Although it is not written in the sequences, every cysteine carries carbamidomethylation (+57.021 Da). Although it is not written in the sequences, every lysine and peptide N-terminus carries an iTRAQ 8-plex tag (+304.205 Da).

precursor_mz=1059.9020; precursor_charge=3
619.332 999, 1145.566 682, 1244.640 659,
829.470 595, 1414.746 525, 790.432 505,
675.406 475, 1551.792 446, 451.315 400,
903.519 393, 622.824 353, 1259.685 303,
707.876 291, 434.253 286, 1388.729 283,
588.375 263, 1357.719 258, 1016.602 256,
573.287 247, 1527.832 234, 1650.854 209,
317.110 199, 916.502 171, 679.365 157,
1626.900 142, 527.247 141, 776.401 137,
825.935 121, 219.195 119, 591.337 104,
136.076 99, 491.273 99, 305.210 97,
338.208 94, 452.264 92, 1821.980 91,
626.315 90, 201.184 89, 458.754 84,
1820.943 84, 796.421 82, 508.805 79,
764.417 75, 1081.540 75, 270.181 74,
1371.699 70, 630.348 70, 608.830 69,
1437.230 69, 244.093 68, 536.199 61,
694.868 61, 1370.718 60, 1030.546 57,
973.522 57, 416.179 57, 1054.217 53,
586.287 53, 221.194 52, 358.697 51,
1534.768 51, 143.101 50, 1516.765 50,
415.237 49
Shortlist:
#1 EGQPISGGDVIGIVYENELIDSHK | confident, 99%
PTMs: only the fixed ones | Chemical formula: C126[13C]14H225N35[15N]2O46 | Monoisotopic mass: 3176.6815 Da | Precursor error: +0.8 ppm | Explained intensity: 81% | Bond coverage: 21 of 23 | From protein: H(+)-transporting two-sector ATPase (PTTT1_LOCUS9686, A0A8J9X105) | Taxon: Phaeodactylum tricornutum | Order not shown by the fragments: P4-I5, N17-E18
Annotated peaks: imm. Y at 136.076, internal EN at 244.093, internal VIG at 270.181, intact tag at 305.210, internal SGGD at 317.110, y(3)^2 at 338.208, b(1) at 434.253, y(1) at 451.315, y(5)^2 at 452.264, b(2) at 491.273, y(6)^2 at 508.805, internal PISGGD at 527.247, internal YENE at 536.199, y(2) at 588.375, a(3) at 591.337, b(3) at 619.332, y(8)^2 at 630.348, y(3) at 675.406, y(9)^2 at 694.868, y(10)^2 at 776.401, y(4) at 790.432, y(11)^2 at 825.935, b(5) at 829.470, y(5) at 903.519, b(6) at 916.502, b(7) at 973.522, y(6) at 1016.602, b(8) at 1030.546, precursor-NH3^3 at 1054.217, b(9) at 1145.566, b(10) at 1244.640, y(8) at 1259.685, b(11) at 1357.719, y(9)-H2O at 1370.718, y(9)-NH3 at 1371.699, y(9) at 1388.729, b(12) at 1414.746, b(13) at 1527.832, y(10)-NH3 at 1534.768, y(10) at 1551.792, b(14) at 1626.900, y(11) at 1650.854

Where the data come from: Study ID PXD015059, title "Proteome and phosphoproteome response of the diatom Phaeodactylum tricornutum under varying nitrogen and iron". Material from Phaeodactylum tricornutum was analysed. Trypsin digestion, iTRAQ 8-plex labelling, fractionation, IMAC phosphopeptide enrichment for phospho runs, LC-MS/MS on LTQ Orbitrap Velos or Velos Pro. Recorded for this sample: material: cells. For digestion, trypsin was used. Acquisition instrument: LTQ Orbitrap Velos.